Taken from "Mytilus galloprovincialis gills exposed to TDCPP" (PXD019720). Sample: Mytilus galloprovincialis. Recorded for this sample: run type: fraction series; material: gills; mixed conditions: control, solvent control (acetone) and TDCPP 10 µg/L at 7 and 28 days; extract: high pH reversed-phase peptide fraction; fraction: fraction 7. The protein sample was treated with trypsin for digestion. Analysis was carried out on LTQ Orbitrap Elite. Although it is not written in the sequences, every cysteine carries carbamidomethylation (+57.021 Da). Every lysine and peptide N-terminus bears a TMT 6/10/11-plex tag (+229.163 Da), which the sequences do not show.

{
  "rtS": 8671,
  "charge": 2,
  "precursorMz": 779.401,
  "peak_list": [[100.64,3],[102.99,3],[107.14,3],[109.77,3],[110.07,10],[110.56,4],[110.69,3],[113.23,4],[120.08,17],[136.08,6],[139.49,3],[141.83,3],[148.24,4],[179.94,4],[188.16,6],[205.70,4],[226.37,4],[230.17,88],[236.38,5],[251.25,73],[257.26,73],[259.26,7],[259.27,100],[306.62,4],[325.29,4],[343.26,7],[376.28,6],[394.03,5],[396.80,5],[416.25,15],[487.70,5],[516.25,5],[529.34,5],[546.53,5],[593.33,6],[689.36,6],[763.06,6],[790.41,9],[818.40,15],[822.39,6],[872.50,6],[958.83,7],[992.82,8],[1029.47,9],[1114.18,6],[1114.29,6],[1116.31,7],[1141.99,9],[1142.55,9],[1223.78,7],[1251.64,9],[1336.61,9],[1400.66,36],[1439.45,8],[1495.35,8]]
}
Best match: WICEFCGK - 90%
Molecular formula: C65[13C]8H110N14[15N]2O17S2 | Theoretical neutral mass: 1556.7885 Da | Protein: Zinc finger Sec23/Sec24-type domain-containing protein (MGAL_10B066906, A0A8B6H2T8) | Species: Mytilus galloprovincialis
Ion assignments: 120.08 F immonium, 230.17 whole tag, 376.28 y(1), 416.25 b(1), 529.34 b(2), 593.33 y(3), 689.36 b(3), 790.41 a(4), 818.40 b(4), 1029.47 y(6), 1142.55 y(7)